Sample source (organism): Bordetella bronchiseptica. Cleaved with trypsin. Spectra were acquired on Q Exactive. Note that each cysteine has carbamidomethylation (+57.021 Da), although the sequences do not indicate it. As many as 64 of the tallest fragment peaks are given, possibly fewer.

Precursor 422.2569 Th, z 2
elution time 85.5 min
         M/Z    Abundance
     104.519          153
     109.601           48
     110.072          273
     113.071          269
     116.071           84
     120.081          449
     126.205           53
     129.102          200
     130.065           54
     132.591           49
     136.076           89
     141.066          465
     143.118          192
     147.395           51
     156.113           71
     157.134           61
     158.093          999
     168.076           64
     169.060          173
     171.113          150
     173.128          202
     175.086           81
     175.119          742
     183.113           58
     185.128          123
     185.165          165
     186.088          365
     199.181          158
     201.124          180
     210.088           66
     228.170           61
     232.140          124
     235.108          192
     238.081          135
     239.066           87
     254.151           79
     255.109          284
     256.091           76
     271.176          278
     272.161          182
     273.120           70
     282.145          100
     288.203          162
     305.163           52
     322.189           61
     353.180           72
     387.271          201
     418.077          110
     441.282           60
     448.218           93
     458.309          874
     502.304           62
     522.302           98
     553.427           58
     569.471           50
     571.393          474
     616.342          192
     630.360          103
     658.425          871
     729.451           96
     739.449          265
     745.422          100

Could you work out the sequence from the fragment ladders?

The precursor appears at m/z 422.2569 with charge 2+; its neutral mass is 842.499 Da.

y ions read from the C-terminal end; the starting point is water plus a proton (19.018):
y1 175.119: +156.101 = R
y2 288.203: +113.084 = L/I
y3 387.271: +99.068 = V
y4 458.309: +71.038 = A
y5 571.393: +113.084 = L/I
y6 658.425: +87.032 = S
Beyond the last y ion, up to the whole peptide (MH+): 185.08 = a gap that may be A + N, or G + Q (this step gives no order)

For the b series, read from the N-terminus and start from a proton (1.007):
b2 186.088: +185.081 = a gap that may be A + N, or G + Q (this step gives no order)
b3 273.120: +87.032 = S

Combined: <gap 185.081>SLAVLR. These steps give only the mass of each gap. Any L could be I.

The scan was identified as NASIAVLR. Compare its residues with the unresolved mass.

The gap of 185.081 is NA, calculated 185.080.
Peptide mass: 842.497 Da (calculated).

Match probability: 99%
Peak identities: 143.118 [internal AV-CO]; 157.134 [internal IA-CO]; 158.093 [a2]; 168.076 [b2-H2O]; 169.060 [b2-NH3]; 171.113 [internal AV]; 173.128 [internal SI-CO]; 175.119 [y1]; 183.113 [internal SI-H2O]; 185.128 [internal IA]; 186.088 [b2]; 201.124 [internal SI]; 254.151 [internal ASI-H2O]; 255.109 [b3-H2O]; 256.091 [b3-NH3]; 271.176 [y2-NH3]; 272.161 [internal ASI]; 273.120 [b3]; 288.203 [y2]; 387.271 [y3]; 441.282 [y4-NH3]; 458.309 [y4]; 571.393 [y5]; 658.425 [y6]